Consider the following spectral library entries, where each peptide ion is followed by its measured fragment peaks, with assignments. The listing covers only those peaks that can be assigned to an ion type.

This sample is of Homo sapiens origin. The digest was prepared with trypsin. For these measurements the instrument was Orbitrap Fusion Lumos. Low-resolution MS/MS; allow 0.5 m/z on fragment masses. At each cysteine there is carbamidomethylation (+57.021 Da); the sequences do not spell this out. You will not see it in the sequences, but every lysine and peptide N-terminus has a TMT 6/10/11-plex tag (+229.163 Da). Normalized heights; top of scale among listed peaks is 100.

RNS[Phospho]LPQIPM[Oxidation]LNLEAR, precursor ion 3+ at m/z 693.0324
246.3	12	y2
250.8	2	b2^2+
285.3	19	b3-98^2+
341.9	31	b4-98^2+
375.2	2	y3
390.5	3	b5-98^2+
454.5	16	b6-98^2+
480.5	22	y8^2+
503.5	31	b6^2+
511.0	22	b7-98^2+
537.1	6	y9^2+
560.0	57	b7^2+
639.2	100	a3
649.7	48	y11^2+
715.5	7	y6
780.5	9	b4 or y13-18^2+
795.7	2	b11^2+
803.1	6	b12-98^2+
867.7	14	b13-98^2+
916.7	22	b13^2+
959.8	75	y8
1072.6	6	y9
1118.6	7	b7
1297.7	9	y11
1298.7	2	y11 M+1
Confidence in the match: near certain, 99%